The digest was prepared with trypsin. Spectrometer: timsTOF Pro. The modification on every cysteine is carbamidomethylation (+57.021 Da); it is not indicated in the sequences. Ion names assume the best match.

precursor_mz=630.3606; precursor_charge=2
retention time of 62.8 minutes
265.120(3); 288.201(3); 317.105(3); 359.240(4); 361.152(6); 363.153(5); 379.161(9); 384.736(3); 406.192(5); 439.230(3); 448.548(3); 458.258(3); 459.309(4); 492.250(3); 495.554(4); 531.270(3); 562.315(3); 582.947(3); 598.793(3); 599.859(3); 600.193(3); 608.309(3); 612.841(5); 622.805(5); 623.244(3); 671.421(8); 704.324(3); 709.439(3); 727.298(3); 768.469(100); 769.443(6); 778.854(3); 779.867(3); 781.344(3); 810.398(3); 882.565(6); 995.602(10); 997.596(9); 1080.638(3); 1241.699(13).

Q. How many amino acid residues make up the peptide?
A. Residue count: 11.

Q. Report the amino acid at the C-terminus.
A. Arginine, R.

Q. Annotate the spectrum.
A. 288.201 [y2] | 359.240 [y3] | 671.421 [y6] | 768.469 [y7] | 384.736 [y7++] | 995.602 [y9] | 265.120 [b2] | 379.161 [b3] | 492.250 [b4] | 361.152 [b3-H2O] | 439.230 [NLPN internal]

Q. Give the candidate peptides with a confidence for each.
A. YTNLPNVVALR (0.99)

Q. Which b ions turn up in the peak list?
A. b2, b3 and b4.